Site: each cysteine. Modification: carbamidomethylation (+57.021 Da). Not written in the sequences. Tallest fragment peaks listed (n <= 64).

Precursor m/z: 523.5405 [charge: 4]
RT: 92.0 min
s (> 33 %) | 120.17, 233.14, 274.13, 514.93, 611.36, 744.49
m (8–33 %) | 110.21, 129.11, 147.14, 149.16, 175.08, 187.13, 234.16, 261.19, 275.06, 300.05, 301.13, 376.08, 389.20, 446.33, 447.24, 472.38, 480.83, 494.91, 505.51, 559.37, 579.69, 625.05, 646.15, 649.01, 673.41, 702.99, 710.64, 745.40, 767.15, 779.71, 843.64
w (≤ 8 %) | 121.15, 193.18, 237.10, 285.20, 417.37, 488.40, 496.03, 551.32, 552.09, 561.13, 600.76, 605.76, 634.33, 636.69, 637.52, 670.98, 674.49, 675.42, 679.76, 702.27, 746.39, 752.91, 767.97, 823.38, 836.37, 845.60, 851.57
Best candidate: FIDALKLFYHVANIGDVR
Estimated confidence: 0.99
Modifications: none
Elemental formula: C99H151N25O25
Precursor error: +0.8 ppm
Matched intensity: 53%
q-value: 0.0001
Observed mass: 2090.133 Da
Interpreted peaks: 274.13: y2 | 120.17: immonium F | 233.14: a2 | 611.36: y16^3+ | 744.49: y7 | 446.33: y4 | 673.41: y6 | 767.15: b13^2+ | 625.05: b10^2+ | 110.21: immonium H | 646.15: y11^2+ | 745.40: y7 isotope | 559.37: y5 | 175.08: y1 | 261.19: b2 | 376.08: b3 | 649.01: y17^3+ | 843.64: y8 | 389.20: y3

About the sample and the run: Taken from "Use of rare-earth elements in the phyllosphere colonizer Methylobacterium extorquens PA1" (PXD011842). This sample is of Methylorubrum extorquens PA1 origin. Sample details: strain: PA1; material: bacterial cells; setting: in planta (Arabidopsis thaliana phyllosphere). The proteins had been digested by trypsin. Spectra were recorded on Orbitrap Fusion using HCD fragmentation. Fragment masses are of low resolution, good to about 0.5 m/z.